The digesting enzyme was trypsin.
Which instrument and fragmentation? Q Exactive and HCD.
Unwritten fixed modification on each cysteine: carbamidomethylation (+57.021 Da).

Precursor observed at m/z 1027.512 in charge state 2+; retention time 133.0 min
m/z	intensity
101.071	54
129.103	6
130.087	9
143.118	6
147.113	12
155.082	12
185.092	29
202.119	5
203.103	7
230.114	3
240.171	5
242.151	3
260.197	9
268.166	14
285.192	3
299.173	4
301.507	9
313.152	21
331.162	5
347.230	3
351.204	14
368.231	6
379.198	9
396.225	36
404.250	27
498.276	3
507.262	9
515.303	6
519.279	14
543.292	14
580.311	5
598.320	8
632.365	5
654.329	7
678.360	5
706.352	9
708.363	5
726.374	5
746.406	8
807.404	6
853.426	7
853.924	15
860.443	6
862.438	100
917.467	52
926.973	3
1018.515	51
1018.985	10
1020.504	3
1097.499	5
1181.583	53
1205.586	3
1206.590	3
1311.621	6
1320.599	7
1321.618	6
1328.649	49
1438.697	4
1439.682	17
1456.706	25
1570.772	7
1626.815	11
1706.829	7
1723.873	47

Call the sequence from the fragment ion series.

Precursor neutral mass is 2053.009 Da (m/z 1027.512, charge state 2+).

y ladder (C-terminus first), start = water + proton (19.018):
y1 147.113: +128.095 = K
y2 260.197: +113.084 = L/I
y3 347.230: +87.033 = S
y4 404.250: +57.020 = G
y5 519.279: +115.029 = D
y6 632.365: +113.086 = L/I
y7 746.406: +114.041 = N
y8 860.443: +114.037 = N
y9 917.467: +57.024 = G
y10 1018.515: +101.048 = T
y11 1181.583: +163.068 = Y
y12 1328.649: +147.066 = F
y13 1456.706: +128.057 = Q
y15 1626.815: +170.109 = a gap (could be A + V, or G + L/I, in either order)
y16 1723.873: +97.058 = P
End of the y ladder to MH+: 330.14 = a gap, left open

b ions in order from the N-terminus, measured from a proton (1.007):
b2 203.103: +202.096 = a gap (could be A + M, or T + T, in either order)
b3 331.162: +128.059 = Q
b? 598.320: +267.158 = a gap, left open
b? 726.374: +128.054 = Q

These singly charged ions give only part of the sequence: [202.096 Da]QP[170.109 Da]QFYTGNNLDGSLK. L = Leu or Ile.

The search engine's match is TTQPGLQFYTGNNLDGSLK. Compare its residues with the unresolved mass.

TT weighs 202.095, for the gap of 202.096.
GL weighs 170.106, for the gap of 170.109.
The peptide's calculated mass is 2053.012 Da.

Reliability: confident
Matched peaks: immonium Q 101.071, y1-18 129.103, y1-17 130.087, y1 147.113, int. PG 155.082, b2-18 185.092, int. TQ-28 202.119, b2 203.103, int. TQ 230.114, int. LQ 242.151, y2 260.197, int. PGL 268.166, int. GLQ 299.173, b3-18 313.152, b3 331.162, y3 347.230, int. QPGL 396.225, y4 404.250, y5 519.279, int. PGLQF 543.292, b6-18 580.311, b6 598.320, y6 632.365, int. PGLQFY 706.352, b7-18 708.363, b7 726.374, y7 746.406, y16-18(2+) 853.426, y16-17(2+) 853.924, y8 860.443, y16(2+) 862.438, y9 917.467, y10 1018.515, y11 1181.583, y12-17 1311.621, y12 1328.649, y13-18 1438.697, y13-17 1439.682, y13 1456.706, y15 1626.815, y16-17 1706.829, y16 1723.873